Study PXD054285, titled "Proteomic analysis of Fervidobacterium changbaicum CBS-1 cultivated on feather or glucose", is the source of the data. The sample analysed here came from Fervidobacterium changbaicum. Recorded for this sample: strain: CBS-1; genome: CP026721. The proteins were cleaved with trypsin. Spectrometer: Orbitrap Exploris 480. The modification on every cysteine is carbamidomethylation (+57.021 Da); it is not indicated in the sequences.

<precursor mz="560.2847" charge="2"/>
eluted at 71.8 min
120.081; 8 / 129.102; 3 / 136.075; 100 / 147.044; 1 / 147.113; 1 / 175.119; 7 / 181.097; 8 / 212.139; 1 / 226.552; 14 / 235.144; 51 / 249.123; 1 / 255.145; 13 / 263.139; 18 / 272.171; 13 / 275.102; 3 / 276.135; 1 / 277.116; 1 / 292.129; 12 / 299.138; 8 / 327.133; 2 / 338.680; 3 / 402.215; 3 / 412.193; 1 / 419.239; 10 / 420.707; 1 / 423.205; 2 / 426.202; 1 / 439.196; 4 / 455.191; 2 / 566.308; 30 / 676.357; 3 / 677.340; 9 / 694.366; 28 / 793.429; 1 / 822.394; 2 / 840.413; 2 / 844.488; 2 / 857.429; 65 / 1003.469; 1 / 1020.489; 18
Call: VYYQFFPR
Estimated confidence: 99%
PTMs: none
Formula: C57H74N12O12
Error: -0.1 ppm
Intensity explained: 90%
Backbone bonds with an ion: 7 of 7
Protein match: nicotinate phosphoribosyltransferase (CBS1_02950, A0ABX5QU74)
Protein positions: 42-49
Taxon: Fervidobacterium changbaicum
Residues whose order the peaks leave open: none
Peak labels:
* 136.075 = immonium Y
* 857.429 = y6
* 235.144 = a2
* 566.308 = y4
* 694.366 = y5
* 1020.489 = y7
* 263.139 = b2
* 255.145 = y2-NH3
* 272.171 = y2
* 292.129 = int. YQ
* 419.239 = y3
* 677.340 = y5-NH3
* 120.081 = immonium F
* 299.138 = int. YY-CO
* 175.119 = y1
* 439.196 = int. YQF
* 402.215 = y3-NH3
* 455.191 = int. YYQ
* 327.133 = int. YY
* 423.205 = int. QFF
* 276.135 = int. QF
* 420.707 = y6-NH3^2
* 426.202 = b3
* 1003.469 = y7-NH3